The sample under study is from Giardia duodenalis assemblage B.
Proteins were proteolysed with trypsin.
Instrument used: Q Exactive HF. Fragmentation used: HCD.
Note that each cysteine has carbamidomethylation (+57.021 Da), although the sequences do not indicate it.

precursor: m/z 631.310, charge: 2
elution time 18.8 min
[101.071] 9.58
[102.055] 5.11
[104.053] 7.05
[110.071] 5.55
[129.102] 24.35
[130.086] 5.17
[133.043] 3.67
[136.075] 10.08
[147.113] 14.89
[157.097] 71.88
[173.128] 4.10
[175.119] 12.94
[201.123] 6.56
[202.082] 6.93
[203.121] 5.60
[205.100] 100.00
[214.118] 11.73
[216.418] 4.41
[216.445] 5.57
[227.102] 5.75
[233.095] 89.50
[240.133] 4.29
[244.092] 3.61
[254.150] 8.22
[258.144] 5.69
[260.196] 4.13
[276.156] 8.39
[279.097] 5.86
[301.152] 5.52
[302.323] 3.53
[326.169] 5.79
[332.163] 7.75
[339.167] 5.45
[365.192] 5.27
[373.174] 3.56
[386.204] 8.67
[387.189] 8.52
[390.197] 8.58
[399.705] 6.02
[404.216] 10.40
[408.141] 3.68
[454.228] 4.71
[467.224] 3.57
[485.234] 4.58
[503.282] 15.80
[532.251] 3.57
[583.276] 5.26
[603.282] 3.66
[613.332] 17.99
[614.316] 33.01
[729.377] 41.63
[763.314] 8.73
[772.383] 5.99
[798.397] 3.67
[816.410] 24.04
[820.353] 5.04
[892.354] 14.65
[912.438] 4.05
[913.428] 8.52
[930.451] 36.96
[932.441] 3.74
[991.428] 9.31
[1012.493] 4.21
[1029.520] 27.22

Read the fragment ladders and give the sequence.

With a charge of 2+, the precursor at m/z 631.310 amounts to 1260.605 Da as a neutral molecule.

From a start of water plus a proton (19.018), the y ions read from the C-terminal end:
y1 147.113: +128.095 = K
y2 276.156: +129.043 = E
y3 404.216: +128.060 = Q
y4 503.282: +99.066 = V
y6 729.377: +226.095 = perhaps E + P (order unknown)
y7 816.410: +87.033 = S
y8 930.451: +114.041 = N
y9 1029.520: +99.069 = V
What is left from the last y ion to MH+: 232.09 = perhaps M + T (order unknown)

b fragments, read from the N-terminus, starting with one proton (1.007):
b2 233.095: +232.088 = perhaps M + T (order unknown)
b3 332.163: +99.068 = V

Putting the steps together: <gap 232.088>VNS<gap 226.095>VQEK. This is not a full sequence.

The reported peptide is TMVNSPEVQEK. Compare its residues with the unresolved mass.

232.088 Da is TM, whose residues add up to 232.088.
226.095 Da is PE, whose residues add up to 226.095.
Its calculated mass is 1260.602 Da, and the precursor gives 1260.605.

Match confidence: 99%
Matched peaks: 147.113: y1, 276.156: y2, 404.216: y3, 503.282: y4, 729.377: y6, 365.192: y6^2, 816.410: y7, 930.451: y8, 1029.520: y9, 233.095: b2, 332.163: b3, 129.102: y1-18, 130.086: y1-17, 258.144: y2-18, 386.204: y3-18, 387.189: y3-17, 614.316: y5-18, 798.397: y7-18, 399.705: y7-18^2, 912.438: y8-18, 913.428: y8-17, 1012.493: y9-17, 205.100: a2, 202.082: internal NS, 214.118: internal VN, 227.102: internal PE, 301.152: internal VNS, 326.169: internal PEV, 454.228: internal PEVQ, 583.276: internal PEVQE, 101.071: Imm-Q, 102.055: Imm-E, 104.053: Imm-M